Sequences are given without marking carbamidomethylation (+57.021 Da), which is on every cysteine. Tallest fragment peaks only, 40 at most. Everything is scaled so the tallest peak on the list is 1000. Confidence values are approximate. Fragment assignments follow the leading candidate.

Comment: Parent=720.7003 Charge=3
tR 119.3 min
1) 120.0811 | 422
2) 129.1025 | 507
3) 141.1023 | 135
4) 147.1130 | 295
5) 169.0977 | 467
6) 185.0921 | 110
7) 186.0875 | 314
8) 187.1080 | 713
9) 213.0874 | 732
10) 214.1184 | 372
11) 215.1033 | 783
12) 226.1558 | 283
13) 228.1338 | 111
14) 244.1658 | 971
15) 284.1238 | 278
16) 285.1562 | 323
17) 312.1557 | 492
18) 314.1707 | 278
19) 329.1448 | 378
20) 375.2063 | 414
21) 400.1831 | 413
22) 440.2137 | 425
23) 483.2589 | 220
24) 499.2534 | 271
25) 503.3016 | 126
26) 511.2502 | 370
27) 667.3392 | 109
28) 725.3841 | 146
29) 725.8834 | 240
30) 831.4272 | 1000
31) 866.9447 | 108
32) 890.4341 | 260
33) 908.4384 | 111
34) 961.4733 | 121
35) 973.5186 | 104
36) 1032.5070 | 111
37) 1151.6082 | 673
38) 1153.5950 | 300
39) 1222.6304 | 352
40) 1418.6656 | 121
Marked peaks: 129.10 (y1-H2O), 141.10 (int AP-CO), 147.11 (y1), 169.10 (int AP), 185.09 (int PD-CO), 186.09 (int NA), 187.11 (a2), 213.09 (int PD), 214.12 (int VN), 215.10 (b2), 226.16 (y2-H2O), 228.13 (int VQ), 244.17 (y2), 284.12 (int APD), 285.16 (int VNA), 312.16 (int PDV), 314.17 (b3), 329.14 (int DVN), 375.21 (y3), 400.18 (int DVNA), 440.21 (int PDVQ), 499.25 (b5), 503.30 (y4), 511.25 (int PDVQA), 667.34 (y11-NH3++), 725.38 (y12++), 725.88 (y12++ isotope), 831.43 (y14++), 866.94 (y15++), 1151.61 (y9), 1222.63 (y10)
Sequence: VDVNAPDVQAPDWHLKMPK
How sure: 99%
Bonds covered: 11 of 18; Protein: Neuroblast differentiation-associated protein AHNAK (AHNAK, Q09666); Residues: 2494-2512; Protein's organism: Homo sapiens; Measured neutral mass: 2159.079 Da; Order not shown by the fragments: V1-D2, P6-D7, V8-Q9, P11-L15

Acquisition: The analysed material came from Homo sapiens. The sample: material: peripheral blood mononuclear cells; treatment: inflammatory stimulation plus dexamethasone; extract: nuclear proteins; method: Q Exactive LC-MS/MS. Enzyme used for proteolysis: trypsin. Fragmentation technique: HCD.